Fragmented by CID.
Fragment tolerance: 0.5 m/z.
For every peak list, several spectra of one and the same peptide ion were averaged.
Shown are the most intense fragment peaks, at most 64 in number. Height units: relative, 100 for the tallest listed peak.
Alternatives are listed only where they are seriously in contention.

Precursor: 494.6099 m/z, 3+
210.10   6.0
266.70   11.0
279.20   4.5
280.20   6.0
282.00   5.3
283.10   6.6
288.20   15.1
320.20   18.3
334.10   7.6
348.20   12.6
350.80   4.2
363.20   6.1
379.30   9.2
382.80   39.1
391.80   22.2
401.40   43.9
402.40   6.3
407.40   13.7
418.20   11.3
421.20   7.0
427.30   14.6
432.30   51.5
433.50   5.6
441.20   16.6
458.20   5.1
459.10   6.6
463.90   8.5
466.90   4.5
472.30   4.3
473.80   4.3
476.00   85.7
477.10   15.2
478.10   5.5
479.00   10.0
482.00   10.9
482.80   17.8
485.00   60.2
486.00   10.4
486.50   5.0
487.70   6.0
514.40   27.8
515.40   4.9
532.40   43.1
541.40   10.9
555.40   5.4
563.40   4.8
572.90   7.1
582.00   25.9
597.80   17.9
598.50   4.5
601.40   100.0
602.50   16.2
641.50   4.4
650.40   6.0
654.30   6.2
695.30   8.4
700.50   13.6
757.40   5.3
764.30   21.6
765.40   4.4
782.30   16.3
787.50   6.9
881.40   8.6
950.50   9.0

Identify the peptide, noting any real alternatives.
FTAFAFPGELLLR
How sure: 98%
Lower-ranked matches: -

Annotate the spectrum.
288.20,y2
320.20,b3
350.80,y6^2+
382.80,b7-H2O^2+
391.80,b7^2+
401.40,y3
402.40,y3 isotope
463.90,y8-H2O^2+
476.00,b9-H2O^2+
485.00,b9^2+
514.40,y4
515.40,y4 isotope
532.40,b10-H2O^2+
541.40,b10^2+
572.90,y10-H2O^2+
582.00,y10^2+
597.80,b11^2+
700.50,y6
782.30,b7
950.50,b9-H2O

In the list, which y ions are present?
y2, y3, y4, y6 and y10.

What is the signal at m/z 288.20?
m/z 288.20 = y2; the last 2 residues (LR), charge 1+.

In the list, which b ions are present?
b3, b7, b9, b10 and b11.